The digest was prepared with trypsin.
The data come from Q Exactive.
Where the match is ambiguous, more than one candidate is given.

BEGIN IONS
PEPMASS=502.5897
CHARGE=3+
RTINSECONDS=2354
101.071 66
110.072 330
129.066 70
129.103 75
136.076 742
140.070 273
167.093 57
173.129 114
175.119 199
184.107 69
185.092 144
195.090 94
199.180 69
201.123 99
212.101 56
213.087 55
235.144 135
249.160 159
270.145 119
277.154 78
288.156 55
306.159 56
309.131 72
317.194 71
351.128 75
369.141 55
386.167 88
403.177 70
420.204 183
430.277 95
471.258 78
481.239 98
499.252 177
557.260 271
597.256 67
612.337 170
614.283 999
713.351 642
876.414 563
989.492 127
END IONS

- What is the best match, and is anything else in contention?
  QTSSLLYVGHNMR [99%]

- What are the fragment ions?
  {"a1": 101.071, "immonium H": 110.072, "immonium Y": 136.076, "internal SL-28": 173.129, "y1": 175.119, "internal SL": 201.123, "b2-18": 212.101, "b2-17": 213.087, "internal LY-28": 249.160, "internal SSL-18": 270.145, "internal LY": 277.154, "internal SSL": 288.156, "y2": 306.159, "internal GHN": 309.131, "b4-18": 386.167, "y3-17": 403.177, "y3": 420.204, "b5-18": 499.252, "y4": 557.260, "y5-17": 597.256, "b6-18": 612.337, "y5": 614.283, "y6": 713.351, "y7": 876.414, "y8": 989.492}